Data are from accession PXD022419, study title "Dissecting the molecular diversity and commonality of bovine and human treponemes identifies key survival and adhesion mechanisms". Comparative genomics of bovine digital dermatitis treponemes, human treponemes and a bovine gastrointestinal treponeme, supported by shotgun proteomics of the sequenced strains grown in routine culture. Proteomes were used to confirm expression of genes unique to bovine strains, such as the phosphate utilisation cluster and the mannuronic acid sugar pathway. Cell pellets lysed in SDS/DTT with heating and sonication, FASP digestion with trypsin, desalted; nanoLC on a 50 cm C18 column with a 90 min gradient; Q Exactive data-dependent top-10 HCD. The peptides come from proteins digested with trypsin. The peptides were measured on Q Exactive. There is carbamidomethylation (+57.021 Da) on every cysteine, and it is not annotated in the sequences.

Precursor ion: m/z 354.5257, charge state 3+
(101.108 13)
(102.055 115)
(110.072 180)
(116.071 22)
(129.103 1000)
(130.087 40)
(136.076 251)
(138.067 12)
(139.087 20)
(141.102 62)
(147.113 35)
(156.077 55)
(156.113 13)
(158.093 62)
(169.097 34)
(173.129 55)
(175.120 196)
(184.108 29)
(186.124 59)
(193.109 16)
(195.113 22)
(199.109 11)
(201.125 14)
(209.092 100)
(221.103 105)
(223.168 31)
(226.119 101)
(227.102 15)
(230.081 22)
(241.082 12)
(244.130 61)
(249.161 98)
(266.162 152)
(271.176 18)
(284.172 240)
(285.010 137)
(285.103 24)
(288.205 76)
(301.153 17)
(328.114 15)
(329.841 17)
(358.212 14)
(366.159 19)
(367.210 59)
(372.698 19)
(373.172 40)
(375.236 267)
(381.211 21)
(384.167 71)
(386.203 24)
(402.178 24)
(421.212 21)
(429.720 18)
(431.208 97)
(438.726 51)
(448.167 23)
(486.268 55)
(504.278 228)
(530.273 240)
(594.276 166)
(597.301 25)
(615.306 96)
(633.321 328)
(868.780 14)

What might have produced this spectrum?
GKDKEESLR, 99%

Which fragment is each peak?
y1+ 175.120, y2+ 288.205, y3+ 375.236, y4+ 504.278, y5+ 633.321, y6++ 381.211, y7++ 438.726, b2+ 186.124, b3+ 301.153, y1-NH3+ 158.093, y2-NH3+ 271.176, y3-NH3+ 358.212, y4-H2O+ 486.268, y4-NH3++ 244.130, y5-H2O+ 615.306, y6-NH3++ 372.698, y7-H2O++ 429.720, b2-NH3+ 169.097, int(DKE) 373.172, imm. K 101.108, imm. E 102.055

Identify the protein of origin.
Bifunctional 4-hydroxy-2-oxoglutarate aldolase/2-dehydro-3-deoxy-phosphogluconate aldolase (eda, A0AAE6M630, Treponema phagedenis), residues 21 to 29.

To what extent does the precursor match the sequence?
The calculated m/z is 354.5244, so the error is +3.7 ppm.

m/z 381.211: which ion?
The peak at m/z 381.211 comes from y6++, that is, the last 6 residues (KEESLR), charge 2+.

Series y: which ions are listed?
y1, y2, y3, y4, y5, y6 and y7.